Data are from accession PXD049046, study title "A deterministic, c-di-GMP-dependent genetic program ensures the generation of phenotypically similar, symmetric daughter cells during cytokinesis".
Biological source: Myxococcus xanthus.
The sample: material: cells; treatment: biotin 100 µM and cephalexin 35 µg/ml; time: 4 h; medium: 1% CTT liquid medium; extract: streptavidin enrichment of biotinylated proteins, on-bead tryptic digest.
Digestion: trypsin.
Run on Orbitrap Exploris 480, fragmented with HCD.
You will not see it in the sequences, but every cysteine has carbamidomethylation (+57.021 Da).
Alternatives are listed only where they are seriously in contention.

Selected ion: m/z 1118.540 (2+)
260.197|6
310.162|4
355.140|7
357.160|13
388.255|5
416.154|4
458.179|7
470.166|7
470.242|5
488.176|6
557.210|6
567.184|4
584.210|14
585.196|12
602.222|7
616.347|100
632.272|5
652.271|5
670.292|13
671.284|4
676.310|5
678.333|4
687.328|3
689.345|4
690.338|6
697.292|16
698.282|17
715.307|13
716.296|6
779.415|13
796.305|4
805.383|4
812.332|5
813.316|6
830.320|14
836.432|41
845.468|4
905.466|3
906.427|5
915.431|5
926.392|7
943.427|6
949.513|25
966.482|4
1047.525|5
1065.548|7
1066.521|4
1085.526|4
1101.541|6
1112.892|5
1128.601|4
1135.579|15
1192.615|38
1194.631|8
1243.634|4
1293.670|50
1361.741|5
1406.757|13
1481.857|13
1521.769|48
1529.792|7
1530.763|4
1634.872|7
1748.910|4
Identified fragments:
y2 +IK: 260.197
y3 +Q: 388.255
y5 +PM: 616.347
y6 +Y: 779.415
y7 +G: 836.432
y8 +L: 949.513
y9 +W: 1135.579
y10 +G: 1192.615
y11 +T: 1293.670
y12 +I: 1406.757
y13 +D: 1521.769
y14 +I: 1634.872
y15 +N: 1748.910
b4: 488.176
b5 +N: 602.222
b6 +I: 715.307
b7 +D: 830.320
b8 +I: 943.427
b3-H2O: 355.140
b4-H2O: 470.166
b5-H2O: 584.210
b5-NH3: 585.196
b6-H2O: 697.292
b6-NH3: 698.282
b7-H2O: 812.332
b7-NH3: 813.316
b8-NH3: 926.392
int(PMQ): 357.160
int(WDN): 416.154
int(PMQI): 470.242
Call: EGWDNIDITGWLGYPMQIK
Probability: 99%
Molecular formula: C103H150N24O30S
Intensity explained: 75%
Bonds covered: 13 of 18
Residues whose order the peaks leave open: E1-D4, P15-M16, I18-K19